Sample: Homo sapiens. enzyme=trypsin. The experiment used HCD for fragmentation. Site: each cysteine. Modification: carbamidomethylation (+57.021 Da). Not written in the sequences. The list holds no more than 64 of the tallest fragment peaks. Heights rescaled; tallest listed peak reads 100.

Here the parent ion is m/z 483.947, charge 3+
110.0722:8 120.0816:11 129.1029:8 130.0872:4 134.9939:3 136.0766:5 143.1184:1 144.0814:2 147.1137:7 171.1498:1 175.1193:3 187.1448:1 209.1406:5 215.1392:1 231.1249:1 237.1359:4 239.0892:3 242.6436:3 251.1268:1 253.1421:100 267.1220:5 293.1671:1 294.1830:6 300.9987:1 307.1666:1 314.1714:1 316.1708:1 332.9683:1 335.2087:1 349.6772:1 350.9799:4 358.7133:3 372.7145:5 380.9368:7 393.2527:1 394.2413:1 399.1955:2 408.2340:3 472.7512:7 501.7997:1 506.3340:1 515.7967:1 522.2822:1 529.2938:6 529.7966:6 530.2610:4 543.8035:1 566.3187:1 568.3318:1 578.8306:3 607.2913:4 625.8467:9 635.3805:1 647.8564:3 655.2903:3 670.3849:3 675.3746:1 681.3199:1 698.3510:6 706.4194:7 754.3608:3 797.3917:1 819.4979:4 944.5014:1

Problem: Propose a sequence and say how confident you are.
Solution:
* HVKHELAEIVFK (prob. 99%)

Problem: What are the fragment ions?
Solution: Imm-F 120.0816; Imm-H 110.0722; y1-H2O 129.1029; y1 147.1137; b8²⁺ 472.7512; y6 706.4194; b9²⁺ M+1 529.7966; b9²⁺ 529.2938; y2 294.1830; a2 209.1406; b6²⁺ 372.7145; y1-NH3 130.0872; b2 237.1359; y7 819.4979; b7²⁺ 408.2340; b10²⁺ 578.8306; b4-H2O²⁺ 242.6436; ELA internal 314.1714; y3 393.2527; y5 635.3805; b5²⁺ 316.1708; b8 944.5014; y4 506.3340; b5-H2O²⁺ 307.1666